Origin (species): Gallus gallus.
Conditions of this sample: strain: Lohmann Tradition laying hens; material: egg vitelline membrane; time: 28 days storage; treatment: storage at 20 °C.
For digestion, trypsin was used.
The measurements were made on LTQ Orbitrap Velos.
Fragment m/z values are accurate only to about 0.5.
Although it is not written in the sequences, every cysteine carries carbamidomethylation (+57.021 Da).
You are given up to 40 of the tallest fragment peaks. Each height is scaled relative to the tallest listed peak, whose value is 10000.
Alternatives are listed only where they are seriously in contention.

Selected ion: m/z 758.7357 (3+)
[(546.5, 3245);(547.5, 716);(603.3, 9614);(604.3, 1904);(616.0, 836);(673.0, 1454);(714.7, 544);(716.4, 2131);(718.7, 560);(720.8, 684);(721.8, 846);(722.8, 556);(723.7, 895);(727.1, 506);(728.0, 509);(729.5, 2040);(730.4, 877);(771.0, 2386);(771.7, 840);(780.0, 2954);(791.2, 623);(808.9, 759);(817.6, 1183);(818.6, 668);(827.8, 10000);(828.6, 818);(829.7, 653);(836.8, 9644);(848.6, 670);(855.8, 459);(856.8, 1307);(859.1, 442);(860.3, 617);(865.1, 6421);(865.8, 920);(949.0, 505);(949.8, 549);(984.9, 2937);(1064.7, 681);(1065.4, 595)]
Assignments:
546.5  y(5)
547.5  y(5) isotope
603.3  y(6)
604.3  y(6) isotope
673.0  b(13)^2
716.4  y(7)
729.5  b(14)^2 or b(7)-H2O
771.0  b(15)-H2O^2
780.0  b(15)^2
817.6  y(8)
818.6  y(8) isotope
827.8  b(16)-H2O^2
836.8  b(16)^2
865.1  b(17)^2
984.9  b(20)^2
1064.7  b(21)^2
Peptide: DLFGTGRLINAADLTLGPAACK [probable]
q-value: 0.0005 | Source protein: Zona pellucida sperm-binding protein 3 (ZP3, P79762) | Organism: Gallus gallus